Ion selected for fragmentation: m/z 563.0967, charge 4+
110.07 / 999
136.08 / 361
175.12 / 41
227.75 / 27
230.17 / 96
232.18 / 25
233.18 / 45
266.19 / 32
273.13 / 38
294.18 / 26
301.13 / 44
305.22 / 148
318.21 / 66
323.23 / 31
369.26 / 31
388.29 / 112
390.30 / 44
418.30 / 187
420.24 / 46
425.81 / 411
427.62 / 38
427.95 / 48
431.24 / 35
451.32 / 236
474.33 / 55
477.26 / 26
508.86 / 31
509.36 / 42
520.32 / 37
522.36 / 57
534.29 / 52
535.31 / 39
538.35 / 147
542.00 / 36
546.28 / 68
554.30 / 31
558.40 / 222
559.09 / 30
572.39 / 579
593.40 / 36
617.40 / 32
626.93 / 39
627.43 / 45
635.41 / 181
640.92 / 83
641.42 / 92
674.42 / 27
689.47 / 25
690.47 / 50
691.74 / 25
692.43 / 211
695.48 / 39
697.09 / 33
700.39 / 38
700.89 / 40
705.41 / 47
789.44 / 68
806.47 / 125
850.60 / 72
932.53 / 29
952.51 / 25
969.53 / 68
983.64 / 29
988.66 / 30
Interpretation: [+304.2071]-LK[+304.2071]PPVHYNGPSK[+304.2071] [0.99]
Molecular formula: C86[13C]21H172N20[15N]6O25
Monoisotopic mass: 2248.3514 Da
Error: +2.8 ppm
Matched intensity: 74%
Backbone bonds with an ion: 10 of 11
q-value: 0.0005
Protein: Double-stranded RNA-specific adenosine deaminase (ADAR, P55265)
Residues the ladder does not order: P4-V5
Annotated peaks:
110.07  Imm-H
572.39  b5^2
425.81  b2^2
136.08  Imm-Y
451.32  y1
692.43  y4
418.30  b1
635.41  y3
305.22  tag ion
538.35  y2
806.47  y5
641.42  b6^2 isotope
640.92  b6^2
850.60  b2
969.53  y6
789.44  y5-NH3
318.21  y3^2
474.33  b3^2
427.95  b6^3 isotope
301.13  internal HY
390.30  a1
700.89  y10^2 isotope
273.13  internal HY-CO
427.62  b6^3
700.39  y10^2
431.24  internal PPVH
674.42  y4-H2O
294.18  internal PPV
952.51  y6-NH3

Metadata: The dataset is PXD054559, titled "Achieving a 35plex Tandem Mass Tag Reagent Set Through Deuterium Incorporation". Species sampled: Homo sapiens. Recorded for this sample: material: cells. Proteins were digested with trypsin. MS2 fragmentation method: HCD.